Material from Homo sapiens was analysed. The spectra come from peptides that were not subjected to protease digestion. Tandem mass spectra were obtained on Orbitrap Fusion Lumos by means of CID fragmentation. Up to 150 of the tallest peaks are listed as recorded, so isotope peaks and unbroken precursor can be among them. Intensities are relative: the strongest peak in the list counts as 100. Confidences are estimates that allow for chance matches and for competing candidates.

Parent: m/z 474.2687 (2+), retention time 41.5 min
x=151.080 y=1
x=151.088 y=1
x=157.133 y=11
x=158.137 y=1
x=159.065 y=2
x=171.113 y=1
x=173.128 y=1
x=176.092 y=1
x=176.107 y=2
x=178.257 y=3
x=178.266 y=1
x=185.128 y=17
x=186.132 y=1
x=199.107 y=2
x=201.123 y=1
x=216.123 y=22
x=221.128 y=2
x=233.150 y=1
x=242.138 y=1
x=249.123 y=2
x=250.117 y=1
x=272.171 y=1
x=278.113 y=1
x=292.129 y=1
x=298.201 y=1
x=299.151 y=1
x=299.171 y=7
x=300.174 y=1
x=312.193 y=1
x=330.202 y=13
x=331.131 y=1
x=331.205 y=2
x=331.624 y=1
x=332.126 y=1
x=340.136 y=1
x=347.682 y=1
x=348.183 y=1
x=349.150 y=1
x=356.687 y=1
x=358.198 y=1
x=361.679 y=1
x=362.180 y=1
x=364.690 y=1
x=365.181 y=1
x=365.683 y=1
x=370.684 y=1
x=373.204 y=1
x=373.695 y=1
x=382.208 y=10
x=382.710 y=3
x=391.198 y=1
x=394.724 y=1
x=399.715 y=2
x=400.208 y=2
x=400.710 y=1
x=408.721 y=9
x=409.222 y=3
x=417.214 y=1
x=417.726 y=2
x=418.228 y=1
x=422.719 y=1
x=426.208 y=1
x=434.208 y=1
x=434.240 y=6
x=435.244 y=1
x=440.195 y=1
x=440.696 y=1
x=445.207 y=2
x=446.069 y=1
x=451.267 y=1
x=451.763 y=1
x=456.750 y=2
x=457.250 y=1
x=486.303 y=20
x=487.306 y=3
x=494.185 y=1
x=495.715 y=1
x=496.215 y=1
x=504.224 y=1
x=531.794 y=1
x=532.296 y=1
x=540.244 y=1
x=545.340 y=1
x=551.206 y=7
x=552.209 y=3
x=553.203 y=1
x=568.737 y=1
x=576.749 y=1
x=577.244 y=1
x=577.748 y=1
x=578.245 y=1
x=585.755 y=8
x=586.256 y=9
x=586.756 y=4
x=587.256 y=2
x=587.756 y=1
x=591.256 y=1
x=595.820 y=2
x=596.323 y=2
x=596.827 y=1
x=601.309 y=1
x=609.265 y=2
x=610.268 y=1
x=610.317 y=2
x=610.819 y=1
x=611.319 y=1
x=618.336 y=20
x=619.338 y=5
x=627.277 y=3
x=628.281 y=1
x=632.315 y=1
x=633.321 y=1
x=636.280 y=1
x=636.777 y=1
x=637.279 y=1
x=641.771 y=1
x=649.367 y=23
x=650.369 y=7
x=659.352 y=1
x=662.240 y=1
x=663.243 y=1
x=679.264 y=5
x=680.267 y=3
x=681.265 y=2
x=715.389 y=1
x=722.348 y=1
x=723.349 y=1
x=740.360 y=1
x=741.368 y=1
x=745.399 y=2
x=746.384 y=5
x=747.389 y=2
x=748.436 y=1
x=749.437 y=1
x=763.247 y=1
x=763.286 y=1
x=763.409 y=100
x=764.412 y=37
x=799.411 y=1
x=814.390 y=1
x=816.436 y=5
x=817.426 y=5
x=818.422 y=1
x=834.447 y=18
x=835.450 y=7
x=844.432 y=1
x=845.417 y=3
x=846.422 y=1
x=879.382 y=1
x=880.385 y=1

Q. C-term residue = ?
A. Leucine or isoleucine (L/I)

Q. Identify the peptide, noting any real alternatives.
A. IANYRPTL (confidence 0.99)

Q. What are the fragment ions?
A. 763.409 [y6], 764.412 [y6 isotope], 649.367 [y5], 486.303 [y4], 618.336 [b5], 834.447 [y7], 185.128 [b2], 330.202 [y3], 157.133 [a2], 382.208 [y6²⁺], 408.721 [b7²⁺], 835.450 [y7 isotope], 299.171 [b3], 650.369 [y5 isotope], 817.426 [y7-NH3], 746.384 [y6-NH3], 816.436 [b7], 619.338 [b5 isotope], 487.306 [y4 isotope], 382.710 [y6²⁺ isotope], 409.222 [b7²⁺ isotope], 399.715 [b7-H2O²⁺], 400.208 [b7-NH3²⁺], 199.107 [internal-PT], 331.205 [y3 isotope], 745.399 [y6-H2O], 747.389 [y6-NH3 isotope], 445.207 [b4-NH3], 417.726 [y7²⁺], 373.695 [y6-NH3²⁺], 818.422 [y7-NH3 isotope], 278.113 [internal-NY], 418.228 [y7²⁺ isotope], 186.132 [b2 isotope], 250.117 [internal-NY-CO], 601.309 [b5-NH3], 312.193 [y3-H2O], 715.389 [b6], 233.150 [y2], 400.710 [b7-NH3²⁺ isotope], 799.411 [b7-NH3], 300.174 [b3 isotope], 349.150 [internal-ANY], 171.113 [internal-PT-CO], 373.204 [y6-H2O²⁺], 158.137 [a2 isotope], 358.198 [b6²⁺]

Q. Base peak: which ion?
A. You are looking at y6 at m/z 763.409, which corresponds to the last 6 residues (NYRPTL), charge 1+.